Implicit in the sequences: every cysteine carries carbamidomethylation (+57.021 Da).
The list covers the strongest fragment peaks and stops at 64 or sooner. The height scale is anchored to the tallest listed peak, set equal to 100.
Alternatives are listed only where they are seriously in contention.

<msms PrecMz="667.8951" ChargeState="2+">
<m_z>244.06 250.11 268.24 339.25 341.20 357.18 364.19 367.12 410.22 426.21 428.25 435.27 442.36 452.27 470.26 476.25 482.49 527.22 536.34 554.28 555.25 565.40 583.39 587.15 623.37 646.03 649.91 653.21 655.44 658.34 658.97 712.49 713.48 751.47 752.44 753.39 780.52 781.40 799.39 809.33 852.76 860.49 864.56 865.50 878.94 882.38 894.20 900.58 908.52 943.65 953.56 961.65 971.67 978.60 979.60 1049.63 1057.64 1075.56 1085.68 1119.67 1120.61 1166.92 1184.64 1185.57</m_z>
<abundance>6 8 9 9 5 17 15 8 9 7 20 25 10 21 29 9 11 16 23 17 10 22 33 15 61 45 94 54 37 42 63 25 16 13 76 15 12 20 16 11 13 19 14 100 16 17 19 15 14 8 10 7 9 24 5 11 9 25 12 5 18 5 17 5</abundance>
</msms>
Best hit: LTAALLESTANVK[+4.0251] (0.99)
Elemental formula: C58H99[2H]4N15O20
Precursor mass error: +0.1 ppm
Explained intensity: 55%
Bonds covered: 11 of 12
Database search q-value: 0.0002
Protein: Homer protein homolog 1 (HOMER1, Q86YM7)
Stretches of unproven order: L1-T2
Ions assigned:
mz,ion
250.11,y2
268.24,b3-18
339.25,b4-18
357.18,b4
364.19,y3
435.27,y4
442.36,a5
452.27,b5-18
470.26,b5
536.34,y5
565.40,b6-18
583.39,b6
623.37,y6
658.97,p-18^2+
712.49,b7
752.44,y7
753.39,y7 iso1
781.40,b8-18
799.39,b8
865.50,y8
900.58,b9
953.56,b10-18
961.65,y9-17
971.67,b10
978.60,y9
979.60,y9 iso1
1049.63,y10
1057.64,a11
1085.68,b11
1120.61,y11
1184.64,b12
1185.57,b12 iso1

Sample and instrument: This one is from Homo sapiens. Affinity purification of GFP-tagged H/ACA RNP proteins (NAF1, NHP2, GAR1) from inducible HEK293 cells with SILAC labelling against control cells without the tagged protein. The aim is to map the interactome and the assembly intermediates of box H/ACA RNPs. The sample: strain: Flp-In T-REx 293; material: cells; time: 3 h induction. The sample was digested using trypsin. The instrument used was LTQ Orbitrap Elite. MS2 resolution: low (0.5 m/z tolerance).